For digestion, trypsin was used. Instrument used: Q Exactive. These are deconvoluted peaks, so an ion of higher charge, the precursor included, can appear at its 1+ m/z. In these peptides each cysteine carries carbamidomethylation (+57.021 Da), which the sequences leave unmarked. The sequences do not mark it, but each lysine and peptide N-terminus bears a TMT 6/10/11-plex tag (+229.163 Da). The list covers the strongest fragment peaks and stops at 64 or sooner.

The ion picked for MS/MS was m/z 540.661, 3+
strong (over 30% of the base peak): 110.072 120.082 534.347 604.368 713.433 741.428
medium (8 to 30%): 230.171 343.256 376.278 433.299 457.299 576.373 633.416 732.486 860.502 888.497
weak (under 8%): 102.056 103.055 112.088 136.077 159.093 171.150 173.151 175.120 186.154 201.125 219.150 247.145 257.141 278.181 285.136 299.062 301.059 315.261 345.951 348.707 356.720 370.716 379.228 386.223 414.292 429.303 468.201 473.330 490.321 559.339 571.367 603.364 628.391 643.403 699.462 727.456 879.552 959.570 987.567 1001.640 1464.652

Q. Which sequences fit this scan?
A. {"INFHFVVTGK": 0.99}

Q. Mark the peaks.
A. 110.072 immonium H; 120.082 immonium F; 201.125 int. VT; 219.150 int. FV-CO; 230.171 cleaved tag; 247.145 int. FV; 257.141 int. FH-CO; 285.136 int. FH; 315.261 a1+; 343.256 b1+; 376.278 y1+; 429.303 a2+; 433.299 y2+; 457.299 b2+; 534.347 y3+; 576.373 a3+; 604.368 b3+; 633.416 y4+; 713.433 a4+; 732.486 y5+; 741.428 b4+; 860.502 a5+; 879.552 y6+; 888.497 b5+; 959.570 a6+; 987.567 b6+

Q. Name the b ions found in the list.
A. b1, b2, b3, b4, b5 and b6.